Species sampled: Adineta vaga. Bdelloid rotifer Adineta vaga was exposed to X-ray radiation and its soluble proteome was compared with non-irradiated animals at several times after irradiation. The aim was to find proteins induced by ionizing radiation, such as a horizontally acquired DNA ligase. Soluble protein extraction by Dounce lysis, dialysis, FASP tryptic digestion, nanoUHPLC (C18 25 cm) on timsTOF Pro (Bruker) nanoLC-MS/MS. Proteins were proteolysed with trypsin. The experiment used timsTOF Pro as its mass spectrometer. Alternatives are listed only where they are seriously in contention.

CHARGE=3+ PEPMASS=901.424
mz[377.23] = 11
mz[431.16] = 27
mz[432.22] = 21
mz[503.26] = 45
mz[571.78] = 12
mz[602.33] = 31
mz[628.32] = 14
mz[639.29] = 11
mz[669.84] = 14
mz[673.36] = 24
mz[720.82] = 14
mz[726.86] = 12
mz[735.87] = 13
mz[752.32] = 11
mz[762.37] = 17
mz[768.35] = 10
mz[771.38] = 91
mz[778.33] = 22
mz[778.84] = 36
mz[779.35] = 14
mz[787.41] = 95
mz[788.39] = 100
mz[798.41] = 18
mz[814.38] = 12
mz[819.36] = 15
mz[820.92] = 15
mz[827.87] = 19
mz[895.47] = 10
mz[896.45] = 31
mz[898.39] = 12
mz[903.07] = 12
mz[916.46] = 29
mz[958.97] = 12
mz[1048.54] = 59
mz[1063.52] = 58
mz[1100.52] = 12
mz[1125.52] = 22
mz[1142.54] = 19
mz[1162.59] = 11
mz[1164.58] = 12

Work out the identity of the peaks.
431.16 int WED; 432.22 y3; 503.26 y4; 602.33 y5; 639.29 b5; 673.36 y6; 720.82 b11^2+; 778.33 b12^2+; 778.84 b12^2+ isotope; 788.39 y7; 819.36 b13-NH3^2+; 827.87 b13^2+; 898.39 b7; 1048.54 y9; 1100.52 b18^2+; 1125.52 b9

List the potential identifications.
SHLWDQMQVWEDVFLDAVAQER - 0.99
Probable second peptide in the scan: AYHEQLTVAEITNAVFEPANQMVK, 3+, precursor 901.78. Ions: 787.41 y7; 916.46 y8; 1063.52 y9; 1162.59 y10